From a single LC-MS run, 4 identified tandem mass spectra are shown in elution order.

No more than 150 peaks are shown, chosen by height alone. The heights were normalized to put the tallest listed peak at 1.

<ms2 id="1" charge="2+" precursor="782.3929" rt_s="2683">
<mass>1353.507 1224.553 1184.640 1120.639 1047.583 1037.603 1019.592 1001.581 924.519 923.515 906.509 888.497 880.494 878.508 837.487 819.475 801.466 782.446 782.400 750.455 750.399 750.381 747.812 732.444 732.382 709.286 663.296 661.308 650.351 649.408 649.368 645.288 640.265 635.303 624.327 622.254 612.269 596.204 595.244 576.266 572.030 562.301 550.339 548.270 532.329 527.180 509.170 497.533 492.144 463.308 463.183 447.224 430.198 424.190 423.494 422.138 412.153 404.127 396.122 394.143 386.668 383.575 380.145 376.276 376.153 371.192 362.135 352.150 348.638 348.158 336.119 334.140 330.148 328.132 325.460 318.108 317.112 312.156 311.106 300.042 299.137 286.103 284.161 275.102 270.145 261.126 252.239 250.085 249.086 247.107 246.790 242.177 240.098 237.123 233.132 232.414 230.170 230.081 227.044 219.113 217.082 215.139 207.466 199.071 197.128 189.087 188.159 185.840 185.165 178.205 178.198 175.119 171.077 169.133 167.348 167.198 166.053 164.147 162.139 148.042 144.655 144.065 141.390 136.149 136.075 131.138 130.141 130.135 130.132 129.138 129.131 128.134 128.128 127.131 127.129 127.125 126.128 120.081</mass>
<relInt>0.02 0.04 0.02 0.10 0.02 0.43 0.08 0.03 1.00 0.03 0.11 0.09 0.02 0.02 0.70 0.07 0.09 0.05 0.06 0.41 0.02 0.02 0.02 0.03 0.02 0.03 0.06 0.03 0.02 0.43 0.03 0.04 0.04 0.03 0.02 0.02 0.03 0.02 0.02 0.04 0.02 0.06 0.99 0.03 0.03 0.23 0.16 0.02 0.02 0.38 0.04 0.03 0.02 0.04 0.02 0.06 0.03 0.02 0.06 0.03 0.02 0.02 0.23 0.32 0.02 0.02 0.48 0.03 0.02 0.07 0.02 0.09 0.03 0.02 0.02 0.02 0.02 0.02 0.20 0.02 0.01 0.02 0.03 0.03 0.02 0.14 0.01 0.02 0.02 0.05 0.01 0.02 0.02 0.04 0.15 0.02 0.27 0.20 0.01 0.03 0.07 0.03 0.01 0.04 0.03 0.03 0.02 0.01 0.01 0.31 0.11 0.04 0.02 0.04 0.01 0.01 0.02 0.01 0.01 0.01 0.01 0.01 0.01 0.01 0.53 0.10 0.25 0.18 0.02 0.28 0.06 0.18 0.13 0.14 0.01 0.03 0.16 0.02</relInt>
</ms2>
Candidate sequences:
- DTYM(ox)LSSTVSSK(tmt), 99%
Elemental formula: C63[13C]4H111N14[15N]O25S; Explained intensity: 78%; Species: Mus musculus; Residues the ladder does not order: D1-T2
Matched peaks:
376.276 → y1
463.308 → y2
550.339 → y3
649.408 → y4
750.455 → y5
837.487 → y6
924.519 → y7
1037.603 → y8
1184.640 → y9
217.082 → b2
380.145 → b3
527.180 → b4
640.265 → b5
532.329 → y3-H2O
732.444 → y5-H2O
819.475 → y6-H2O
906.509 → y7-H2O
1019.592 → y8-H2O
1120.639 → y9-CH4SO
199.071 → b2-H2O
362.135 → b3-H2O
463.183 → b4-CH4SO
509.170 → b4-H2O
576.266 → b5-CH4SO
622.254 → b5-H2O
663.296 → b6-CH4SO
709.286 → b6-H2O
189.087 → a2
352.150 → a3
612.269 → a5
233.132 → int M(ox)L-CO
261.126 → int M(ox)L
311.106 → int YM(ox)
330.148 → int M(ox)LS-H2O
348.158 → int M(ox)LS
394.143 → int TYM(ox)-H2O
412.153 → int TYM(ox)
424.190 → int YM(ox)L
136.075 → immonium Y
230.170 → cleaved tag
126.128 → reporter ion
127.125 → reporter ion
127.129 → reporter ion
127.131 → reporter ion
128.128 → reporter ion
128.134 → reporter ion
129.131 → reporter ion
129.138 → reporter ion
130.132 → reporter ion
130.135 → reporter ion
130.141 → reporter ion
131.138 → reporter ion

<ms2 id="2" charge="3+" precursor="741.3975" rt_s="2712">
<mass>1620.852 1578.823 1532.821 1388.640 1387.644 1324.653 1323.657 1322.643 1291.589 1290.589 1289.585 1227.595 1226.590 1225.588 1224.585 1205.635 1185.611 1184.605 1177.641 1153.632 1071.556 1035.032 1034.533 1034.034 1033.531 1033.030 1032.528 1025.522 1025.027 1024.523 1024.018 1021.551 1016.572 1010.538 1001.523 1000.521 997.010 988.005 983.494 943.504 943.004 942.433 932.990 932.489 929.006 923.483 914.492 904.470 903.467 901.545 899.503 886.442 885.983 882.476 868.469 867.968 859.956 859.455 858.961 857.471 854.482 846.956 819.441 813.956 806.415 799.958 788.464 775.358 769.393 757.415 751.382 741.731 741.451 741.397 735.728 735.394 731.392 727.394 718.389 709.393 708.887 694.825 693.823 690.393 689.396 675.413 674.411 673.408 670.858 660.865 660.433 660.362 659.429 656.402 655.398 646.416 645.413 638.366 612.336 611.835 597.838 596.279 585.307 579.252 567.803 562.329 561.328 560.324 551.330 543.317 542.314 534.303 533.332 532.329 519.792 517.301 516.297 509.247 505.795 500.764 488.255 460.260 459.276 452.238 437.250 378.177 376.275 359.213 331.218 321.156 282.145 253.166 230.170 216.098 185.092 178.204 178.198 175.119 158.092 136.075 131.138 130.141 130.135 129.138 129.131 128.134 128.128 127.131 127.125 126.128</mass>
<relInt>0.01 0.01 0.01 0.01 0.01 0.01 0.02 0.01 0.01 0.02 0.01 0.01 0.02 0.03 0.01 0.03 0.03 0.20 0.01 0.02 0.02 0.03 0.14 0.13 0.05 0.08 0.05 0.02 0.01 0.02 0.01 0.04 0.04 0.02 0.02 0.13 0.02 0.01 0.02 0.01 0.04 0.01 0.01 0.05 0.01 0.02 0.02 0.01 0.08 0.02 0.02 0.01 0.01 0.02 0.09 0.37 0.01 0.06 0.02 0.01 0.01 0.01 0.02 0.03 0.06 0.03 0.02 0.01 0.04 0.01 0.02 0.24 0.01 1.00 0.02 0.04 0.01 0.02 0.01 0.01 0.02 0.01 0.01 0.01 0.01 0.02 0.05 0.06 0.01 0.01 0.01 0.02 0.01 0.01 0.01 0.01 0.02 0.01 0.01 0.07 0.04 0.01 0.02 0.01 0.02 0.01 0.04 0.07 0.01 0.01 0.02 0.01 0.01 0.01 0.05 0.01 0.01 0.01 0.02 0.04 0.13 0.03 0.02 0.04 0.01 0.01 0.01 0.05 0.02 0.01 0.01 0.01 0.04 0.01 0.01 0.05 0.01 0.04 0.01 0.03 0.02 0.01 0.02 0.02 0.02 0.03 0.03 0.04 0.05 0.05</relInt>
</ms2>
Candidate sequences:
- (tmt)-EEPPSLRP(ox)APPPISGGGYR, 90%
Elemental formula: C96[13C]4H157N26[15N]O30; Explained intensity: 71%; Species: Mus musculus; Residues the ladder does not order: P4-S5
Matched peaks:
175.119 → y1
509.247 → y5
596.279 → y6
806.415 → y8
903.467 → y9
452.238 → y9^2
1000.521 → y10
500.764 → y10^2
1071.556 → y11
1184.605 → y12
670.858 → y13^2
727.394 → y14^2
819.441 → y16^2
867.968 → y17^2
932.489 → y18^2
359.213 → b1
488.255 → b2
585.307 → b3
769.393 → b5
882.476 → b6
519.792 → b7^2
611.835 → b9^2
660.362 → b10^2
708.887 → b11^2
757.415 → b12^2
813.956 → b13^2
857.471 → b14^2
885.983 → b15^2
914.492 → b16^2
943.004 → b17^2
158.092 → y1-NH3
321.156 → y2-NH3
378.177 → y3-NH3
579.252 → y6-NH3
886.442 → y9-NH3
983.494 → y10-NH3
718.389 → y14-H2O^2
1620.852 → y16-NH3
858.961 → y17-H2O^2
859.455 → y17-NH3^2
923.483 → y18-H2O^2
751.382 → b5-H2O
1021.551 → b7-NH3
567.803 → b8-NH3^2
1205.635 → b9-NH3
331.218 → a1
460.260 → a2
854.482 → a6
735.394 → precursor-H2O^3
741.397 → precursor^3
185.092 → int PS
282.145 → int PPS
551.330 → int PPSLR
638.366 → int PSLRP(ox)A
136.075 → immonium Y
230.170 → cleaved tag
126.128 → reporter ion
127.125 → reporter ion
127.131 → reporter ion
128.128 → reporter ion
128.134 → reporter ion
129.131 → reporter ion
129.138 → reporter ion
130.135 → reporter ion
130.141 → reporter ion
131.138 → reporter ion
612.336 → b9^2 13C
660.865 → b10^2 13C
709.393 → b11^2 13C
735.728 → precursor-H2O^3 13C
741.731 → precursor^3 13C
859.956 → y17-NH3^2 13C
868.469 → y17^2 13C
904.470 → y9 13C
932.990 → y18^2 13C
943.504 → b17^2 13C
1001.523 → y10 13C
1185.611 → y12 13C

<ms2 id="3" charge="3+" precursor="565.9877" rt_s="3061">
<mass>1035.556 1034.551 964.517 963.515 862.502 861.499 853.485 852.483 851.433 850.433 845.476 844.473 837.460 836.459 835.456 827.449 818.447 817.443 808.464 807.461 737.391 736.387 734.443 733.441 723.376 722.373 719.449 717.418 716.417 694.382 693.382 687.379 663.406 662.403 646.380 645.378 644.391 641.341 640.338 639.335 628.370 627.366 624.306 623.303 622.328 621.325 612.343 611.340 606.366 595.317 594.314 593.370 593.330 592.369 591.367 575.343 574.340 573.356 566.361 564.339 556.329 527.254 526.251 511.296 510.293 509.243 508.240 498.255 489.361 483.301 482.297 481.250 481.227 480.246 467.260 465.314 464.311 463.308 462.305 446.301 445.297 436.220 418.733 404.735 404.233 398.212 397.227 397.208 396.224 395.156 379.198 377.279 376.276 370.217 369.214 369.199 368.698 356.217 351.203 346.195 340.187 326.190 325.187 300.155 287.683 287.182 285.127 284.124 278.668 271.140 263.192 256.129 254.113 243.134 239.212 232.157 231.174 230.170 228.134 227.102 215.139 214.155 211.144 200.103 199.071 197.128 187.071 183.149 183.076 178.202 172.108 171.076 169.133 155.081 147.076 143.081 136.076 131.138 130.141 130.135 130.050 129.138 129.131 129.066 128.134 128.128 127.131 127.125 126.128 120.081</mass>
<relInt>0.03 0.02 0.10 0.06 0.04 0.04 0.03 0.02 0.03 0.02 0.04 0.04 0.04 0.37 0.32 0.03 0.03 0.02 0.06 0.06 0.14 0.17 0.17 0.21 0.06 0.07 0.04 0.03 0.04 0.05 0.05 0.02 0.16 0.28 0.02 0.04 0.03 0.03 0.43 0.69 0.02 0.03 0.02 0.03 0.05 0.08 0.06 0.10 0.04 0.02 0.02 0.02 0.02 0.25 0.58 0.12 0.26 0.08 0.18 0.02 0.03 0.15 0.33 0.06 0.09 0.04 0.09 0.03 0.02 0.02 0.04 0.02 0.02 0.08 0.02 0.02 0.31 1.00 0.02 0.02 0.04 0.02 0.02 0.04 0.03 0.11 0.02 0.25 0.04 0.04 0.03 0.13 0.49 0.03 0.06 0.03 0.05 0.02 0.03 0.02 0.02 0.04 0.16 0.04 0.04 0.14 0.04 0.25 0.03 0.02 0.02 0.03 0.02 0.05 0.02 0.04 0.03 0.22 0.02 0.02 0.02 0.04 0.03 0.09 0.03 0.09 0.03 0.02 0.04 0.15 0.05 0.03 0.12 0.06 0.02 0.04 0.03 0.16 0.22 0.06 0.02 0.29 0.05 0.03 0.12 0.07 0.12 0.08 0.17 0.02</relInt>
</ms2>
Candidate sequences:
- LPGELEPVQAAQSK(tmt), 99%
Elemental formula: C72[13C]4H127N18[15N]O24; Explained intensity: 82%; Species: Mus musculus; Residues the ladder does not order: L1-P2, G3-E4
Matched peaks:
376.276 → y1
463.308 → y2
232.157 → y2^2
591.367 → y3
662.403 → y4
733.441 → y5
861.499 → y6
211.144 → b2
397.208 → b4
510.293 → b5
639.335 → b6
736.387 → b7
835.456 → b8
963.515 → b9
1034.551 → b10
445.297 → y2-H2O
573.356 → y3-H2O
574.340 → y3-NH3
287.182 → y3-H2O^2
644.391 → y4-H2O
645.378 → y4-NH3
716.417 → y5-NH3
844.473 → y6-NH3
379.198 → b4-H2O
621.325 → b6-H2O
817.443 → b8-H2O
183.149 → a2
369.214 → a4
482.297 → a5
611.340 → a6
807.461 → a8
143.081 → int AA
155.081 → int PG
169.133 → int PV-CO
172.108 → int QA-CO
187.071 → int GE
197.128 → int PV
200.103 → int QA
215.139 → int EL-CO
227.102 → int EP
228.134 → int VQ
243.134 → int EL
271.140 → int QAA
284.124 → int PGE
300.155 → int GEL
325.187 → int PVQ
340.187 → int LEP
396.224 → int PVQA
467.260 → int PVQAA
526.251 → int PGELE
595.317 → int PVQAAQ
623.303 → int PGELEP
230.170 → cleaved tag
126.128 → reporter ion
127.125 → reporter ion
127.131 → reporter ion
128.128 → reporter ion
128.134 → reporter ion
129.131 → reporter ion
129.138 → reporter ion
130.135 → reporter ion
130.141 → reporter ion
131.138 → reporter ion
231.174 → cleaved tag 13C
285.127 → int PGE 13C
287.683 → y3-H2O^2 13C
326.190 → int PVQ 13C
370.217 → a4 13C
377.279 → y1 13C
397.227 → int PVQA 13C
398.212 → b4 13C
446.301 → y2-H2O 13C
464.311 → y2 13C
465.314 → y2 13C2
483.301 → a5 13C
511.296 → b5 13C
527.254 → int PGELE 13C
575.343 → y3-NH3 13C
592.369 → y3 13C
593.370 → y3 13C2
612.343 → a6 13C
622.328 → b6-H2O 13C
624.306 → int PGELEP 13C
640.338 → b6 13C
641.341 → b6 13C2
646.380 → y4-NH3 13C
663.406 → y4 13C
717.418 → y5-NH3 13C
734.443 → y5 13C
737.391 → b7 13C
808.464 → a8 13C
845.476 → y6-NH3 13C
862.502 → y6 13C

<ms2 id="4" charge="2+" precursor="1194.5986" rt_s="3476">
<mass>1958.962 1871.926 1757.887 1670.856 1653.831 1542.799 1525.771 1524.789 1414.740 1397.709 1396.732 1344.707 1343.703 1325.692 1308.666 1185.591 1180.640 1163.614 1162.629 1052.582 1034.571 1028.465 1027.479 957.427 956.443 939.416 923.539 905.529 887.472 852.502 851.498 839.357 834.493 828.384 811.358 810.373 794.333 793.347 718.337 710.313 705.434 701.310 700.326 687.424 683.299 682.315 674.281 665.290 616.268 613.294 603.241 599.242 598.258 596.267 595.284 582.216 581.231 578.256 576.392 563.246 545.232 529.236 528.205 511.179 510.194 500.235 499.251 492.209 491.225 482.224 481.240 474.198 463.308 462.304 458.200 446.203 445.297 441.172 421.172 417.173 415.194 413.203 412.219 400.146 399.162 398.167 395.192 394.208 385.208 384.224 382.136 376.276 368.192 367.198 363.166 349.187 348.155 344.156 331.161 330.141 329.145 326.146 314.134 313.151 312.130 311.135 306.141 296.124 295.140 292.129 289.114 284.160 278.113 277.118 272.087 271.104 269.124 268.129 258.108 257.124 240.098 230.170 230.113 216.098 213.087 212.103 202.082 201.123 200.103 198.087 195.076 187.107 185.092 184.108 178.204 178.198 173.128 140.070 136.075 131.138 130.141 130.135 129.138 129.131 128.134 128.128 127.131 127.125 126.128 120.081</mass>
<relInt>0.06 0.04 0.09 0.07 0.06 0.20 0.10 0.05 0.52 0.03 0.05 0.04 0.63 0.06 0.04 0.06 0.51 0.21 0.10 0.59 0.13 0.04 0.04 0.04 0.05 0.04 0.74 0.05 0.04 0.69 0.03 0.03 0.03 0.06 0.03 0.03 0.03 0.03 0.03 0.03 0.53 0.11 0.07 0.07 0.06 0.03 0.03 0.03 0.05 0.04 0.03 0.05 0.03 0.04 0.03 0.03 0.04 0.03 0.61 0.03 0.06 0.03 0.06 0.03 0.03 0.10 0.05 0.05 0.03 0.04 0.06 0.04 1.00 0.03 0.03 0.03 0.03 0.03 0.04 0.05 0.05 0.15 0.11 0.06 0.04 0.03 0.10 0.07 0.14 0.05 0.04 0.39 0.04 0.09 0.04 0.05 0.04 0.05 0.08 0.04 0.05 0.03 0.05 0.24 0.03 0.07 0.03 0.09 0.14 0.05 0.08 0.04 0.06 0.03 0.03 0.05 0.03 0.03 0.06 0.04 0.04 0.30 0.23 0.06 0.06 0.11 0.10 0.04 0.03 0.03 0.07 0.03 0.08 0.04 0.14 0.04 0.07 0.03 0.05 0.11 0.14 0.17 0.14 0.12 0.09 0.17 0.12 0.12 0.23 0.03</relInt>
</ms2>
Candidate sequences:
- QTTVSNSQQAYQEAFEISK(tmt), 99%
Elemental formula: C100[13C]4H163N26[15N]O37; Explained intensity: 82%; Species: Mus musculus; Residues the ladder does not order: Q1-T2
Matched peaks:
376.276 → y1
463.308 → y2
576.392 → y3
705.434 → y4
852.502 → y5
923.539 → y6
1052.582 → y7
1180.640 → y8
1343.703 → y9
1414.740 → y10
1542.799 → y11
1670.856 → y12
1757.887 → y13
1871.926 → y14
1958.962 → y15
230.113 → b2
331.161 → b3
718.337 → b7
445.297 → y2-H2O
687.424 → y4-H2O
834.493 → y5-H2O
905.529 → y6-H2O
1034.571 → y7-H2O
1162.629 → y8-H2O
1163.614 → y8-NH3
1325.692 → y9-H2O
1396.732 → y10-H2O
1397.709 → y10-NH3
1524.789 → y11-H2O
1525.771 → y11-NH3
1653.831 → y12-NH3
212.103 → b2-H2O
213.087 → b2-NH3
313.151 → b3-H2O
314.134 → b3-NH3
412.219 → b4-H2O
413.203 → b4-NH3
499.251 → b5-H2O
500.235 → b5-NH3
613.294 → b6-H2O
700.326 → b7-H2O
701.310 → b7-NH3
828.384 → b8-H2O
956.443 → b9-H2O
957.427 → b9-NH3
1027.479 → b10-H2O
1028.465 → b10-NH3
1185.591 → precursor-H2O^2
173.128 → int TV-CO
187.107 → int VS
198.087 → int SQ-H2O
200.103 → int QA
201.123 → int TV
202.082 → int SN
216.098 → int SQ
240.098 → int QE-H2O
257.124 → int QQ
258.108 → int QE
271.104 → int SNS-H2O
277.118 → int FE
289.114 → int SNS
292.129 → int YQ
311.135 → int QEA-H2O
312.130 → int NSQ-H2O
326.146 → int SQQ-H2O
329.145 → int QEA
330.141 → int NSQ
344.156 → int SQQ
348.155 → int EAF
363.166 → int QAY
415.194 → int SQQA
417.173 → int SNSQ
421.172 → int YQE
458.200 → int NSQQ
491.225 → int QQAY
492.209 → int AYQE
120.081 → immonium F
136.075 → immonium Y
230.170 → cleaved tag
126.128 → reporter ion
127.125 → reporter ion
127.131 → reporter ion
128.128 → reporter ion
128.134 → reporter ion
129.131 → reporter ion
129.138 → reporter ion
130.135 → reporter ion
130.141 → reporter ion
131.138 → reporter ion
1344.707 → y9 13C

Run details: The sample is from Mus musculus. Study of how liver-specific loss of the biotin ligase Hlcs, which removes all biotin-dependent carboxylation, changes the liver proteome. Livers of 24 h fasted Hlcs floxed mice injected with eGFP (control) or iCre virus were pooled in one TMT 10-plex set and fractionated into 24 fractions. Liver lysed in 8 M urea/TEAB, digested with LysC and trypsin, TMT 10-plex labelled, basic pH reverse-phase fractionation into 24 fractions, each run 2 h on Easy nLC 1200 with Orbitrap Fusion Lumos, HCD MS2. Experimental condition: run type: fraction series; material: liver; genotype: Hlcs floxed; time: 24 h fasted; tmt mix: eGFP-injected control and iCre-injected Hlcs liver knockout; fraction: 22. The protease here was trypsin. Recorded with HCD fragmentation (instrument: Orbitrap Fusion Lumos).